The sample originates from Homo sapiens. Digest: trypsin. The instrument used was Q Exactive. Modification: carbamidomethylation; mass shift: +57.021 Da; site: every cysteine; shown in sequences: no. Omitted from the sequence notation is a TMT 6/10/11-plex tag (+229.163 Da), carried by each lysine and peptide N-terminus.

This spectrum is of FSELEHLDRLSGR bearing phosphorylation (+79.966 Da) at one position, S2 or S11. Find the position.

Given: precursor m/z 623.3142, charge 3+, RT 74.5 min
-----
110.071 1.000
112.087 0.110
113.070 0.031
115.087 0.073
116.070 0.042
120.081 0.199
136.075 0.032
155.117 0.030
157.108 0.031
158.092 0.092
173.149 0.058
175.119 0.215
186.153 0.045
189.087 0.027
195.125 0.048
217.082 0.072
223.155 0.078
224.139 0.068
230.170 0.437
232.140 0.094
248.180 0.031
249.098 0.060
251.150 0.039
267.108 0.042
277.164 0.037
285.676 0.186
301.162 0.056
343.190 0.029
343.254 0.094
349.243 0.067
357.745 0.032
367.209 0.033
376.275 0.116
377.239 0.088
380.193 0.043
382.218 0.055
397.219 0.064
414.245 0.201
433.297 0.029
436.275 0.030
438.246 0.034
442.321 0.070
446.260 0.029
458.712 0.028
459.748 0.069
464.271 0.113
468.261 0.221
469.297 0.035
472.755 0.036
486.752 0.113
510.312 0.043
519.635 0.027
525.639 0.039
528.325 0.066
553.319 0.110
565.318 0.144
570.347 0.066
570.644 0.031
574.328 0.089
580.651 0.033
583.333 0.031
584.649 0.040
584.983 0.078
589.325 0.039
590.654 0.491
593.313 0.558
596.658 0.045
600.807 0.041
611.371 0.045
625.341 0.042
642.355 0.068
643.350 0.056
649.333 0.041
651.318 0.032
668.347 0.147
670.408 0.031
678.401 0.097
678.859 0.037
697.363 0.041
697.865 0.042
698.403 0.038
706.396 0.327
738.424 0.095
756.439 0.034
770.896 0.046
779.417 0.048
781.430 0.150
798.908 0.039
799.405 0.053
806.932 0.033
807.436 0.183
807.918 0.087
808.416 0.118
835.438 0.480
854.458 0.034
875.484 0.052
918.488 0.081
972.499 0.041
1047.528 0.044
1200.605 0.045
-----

S11 is the modified position, so the peptide reads FSELEHLDRLS[Phospho]GR. There is a fit between b3 at 593.313, b4 at 706.396 and b5 at 835.438 and S11, and none between b3 at 593.313, b4 at 706.396 and b5 at 835.438 and S2.

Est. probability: 99%
What each peak is:
ion	m/z
Imm-H	110.071
b3	593.313
parent-H3PO4^3	590.654
b5	835.438
cleaved tag	230.170
b4	706.396
y8-H3PO4^2	468.261
y1	175.119
y4-H3PO4	414.245
Imm-F	120.081
y5-H3PO4^2	285.676
a3	565.318
b6^2	486.752
b2	464.271
Imm-R-NH3	112.087
a4	678.401
y2	232.140
y1-NH3	158.092
b1	377.239
int(HL-CO)	223.155
int(SE)	217.082
a1	349.243
y5-H3PO4	570.347
int(EH-H2O)	249.098
y3-H3PO4	301.162
b8	1200.605
int(LEH)	380.193
y12-H3PO4^2 isotope	697.865
int(EH)	267.108
y12-H3PO4^2	697.363
b6	972.499
b8^2	600.807
y10-H3PO4^2	589.325
int(HL)	251.150
b9^2	678.859
y1-H2O	157.108
a2	436.275
y6-H3PO4^2	343.190
b2-H2O	446.260
int(SE-CO)	189.087